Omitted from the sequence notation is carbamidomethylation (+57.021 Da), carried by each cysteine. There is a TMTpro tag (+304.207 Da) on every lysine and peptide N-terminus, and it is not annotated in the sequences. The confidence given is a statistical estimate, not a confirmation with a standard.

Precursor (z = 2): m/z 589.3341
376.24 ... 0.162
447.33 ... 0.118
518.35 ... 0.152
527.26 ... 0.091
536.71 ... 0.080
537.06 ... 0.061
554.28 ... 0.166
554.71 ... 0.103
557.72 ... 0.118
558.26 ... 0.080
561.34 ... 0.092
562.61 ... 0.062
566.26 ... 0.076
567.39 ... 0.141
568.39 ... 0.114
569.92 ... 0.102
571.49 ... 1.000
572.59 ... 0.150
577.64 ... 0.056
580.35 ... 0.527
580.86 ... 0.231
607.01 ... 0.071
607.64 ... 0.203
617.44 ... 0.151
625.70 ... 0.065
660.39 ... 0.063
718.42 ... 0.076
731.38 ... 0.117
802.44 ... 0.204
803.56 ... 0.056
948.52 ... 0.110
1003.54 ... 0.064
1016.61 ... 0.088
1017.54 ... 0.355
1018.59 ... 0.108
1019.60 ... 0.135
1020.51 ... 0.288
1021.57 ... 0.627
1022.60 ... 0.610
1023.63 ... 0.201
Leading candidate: AAAVTGNGGR (very strong)
Modifications: only the fixed ones | Formula: C42[13C]7H85N15[15N]2O16 | Monoisotopic mass: 1176.6536 Da | Precursor mass error: +0.1 ppm | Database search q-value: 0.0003 | Precursor neutral mass: 1176.654 Da | Order not fixed by the main ion series: G6-G9
Peak annotations: 376.24 -> b1, 447.33 -> b2, 518.35 -> b3, 561.34 -> y6, 580.35 -> p-H2O 2+, 617.44 -> b4, 660.39 -> y7, 718.42 -> b5, 731.38 -> y8, 802.44 -> y9, 803.56 -> y9 iso1, 1003.54 -> b9

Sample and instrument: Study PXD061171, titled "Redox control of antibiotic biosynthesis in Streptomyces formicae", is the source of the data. The sample was sourced from Streptomyces formicae. Protein digestion was performed with trypsin. Acquisition details: instrument Orbitrap Eclipse, fragmentation CID. Fragment m/z values are accurate only to about 0.5.